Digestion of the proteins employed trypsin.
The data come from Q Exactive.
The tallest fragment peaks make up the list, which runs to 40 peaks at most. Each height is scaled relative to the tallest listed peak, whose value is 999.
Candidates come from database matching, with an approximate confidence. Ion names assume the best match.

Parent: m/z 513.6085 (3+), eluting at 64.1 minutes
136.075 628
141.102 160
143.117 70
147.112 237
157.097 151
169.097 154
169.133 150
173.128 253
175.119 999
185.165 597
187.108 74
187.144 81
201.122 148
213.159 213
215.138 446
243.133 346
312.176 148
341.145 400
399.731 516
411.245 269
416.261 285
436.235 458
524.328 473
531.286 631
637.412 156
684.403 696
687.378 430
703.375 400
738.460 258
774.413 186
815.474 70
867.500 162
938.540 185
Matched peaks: 175.119: y1 +R, 312.176: y2 +H, 411.245: y3 +V, 524.328: y4 +L, 637.412: y5 +L, 738.460: y6 +T, 867.500: y7 +E, 938.540: y8 +A, 157.097: b2 +VG
Candidates, best first: {"VGVC[+57.0215]NAAETLLVHR": "99%"}
Modified residues: carbamidomethylation on C4; Calculated monoisotopic mass: 1537.8035 Da; Mass error: +0.1 ppm; Intensity explained: 27%; Bonds covered: 9 of 13; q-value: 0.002; Residues whose order the peaks leave open: V1-G2, V3-A6